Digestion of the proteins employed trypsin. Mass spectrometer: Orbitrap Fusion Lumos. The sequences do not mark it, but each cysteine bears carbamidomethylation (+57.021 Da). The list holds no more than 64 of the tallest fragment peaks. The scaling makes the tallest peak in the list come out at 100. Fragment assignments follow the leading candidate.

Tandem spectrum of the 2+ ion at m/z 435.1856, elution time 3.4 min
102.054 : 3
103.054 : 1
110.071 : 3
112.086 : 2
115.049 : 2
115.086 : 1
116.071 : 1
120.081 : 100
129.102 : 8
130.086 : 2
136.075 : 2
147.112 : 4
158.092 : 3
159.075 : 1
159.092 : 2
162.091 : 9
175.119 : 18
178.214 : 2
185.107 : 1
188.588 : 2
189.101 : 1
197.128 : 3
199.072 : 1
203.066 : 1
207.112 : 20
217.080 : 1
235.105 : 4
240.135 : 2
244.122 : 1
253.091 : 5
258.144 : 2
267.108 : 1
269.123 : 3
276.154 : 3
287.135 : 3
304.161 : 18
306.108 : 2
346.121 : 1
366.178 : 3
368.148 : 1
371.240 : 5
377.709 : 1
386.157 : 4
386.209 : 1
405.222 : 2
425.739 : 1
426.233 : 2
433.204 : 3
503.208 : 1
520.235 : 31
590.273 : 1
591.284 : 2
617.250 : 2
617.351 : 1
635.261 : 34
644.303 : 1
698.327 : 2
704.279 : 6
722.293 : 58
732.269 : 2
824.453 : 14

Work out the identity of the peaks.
{"175.12": "y1", "304.16": "y2", "433.20": "y3", "520.24": "y4", "635.26": "y5", "722.29": "y6", "235.11": "b2", "158.09": "y1-NH3", "287.14": "y2-NH3", "503.21": "y4-NH3", "617.25": "y5-H2O", "704.28": "y6-H2O", "207.11": "a2", "199.07": "internal SE-H2O", "203.07": "internal SD", "217.08": "internal SE", "346.12": "internal SEE", "102.05": "immonium E", "112.09": "immonium R-NH3", "120.08": "immonium F"}

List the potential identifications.
1. FSDSEER 99%

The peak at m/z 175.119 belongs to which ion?
m/z 175.119 is identified as y1, representing the last residue (R), charge 1+.

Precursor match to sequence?
Since the calculated m/z is 435.1854, the error works out to +0.4 ppm.

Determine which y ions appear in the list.
y1, y2, y3, y4, y5 and y6.

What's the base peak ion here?
Peak m/z 120.081 -> immonium F: the immonium ion of phenylalanine.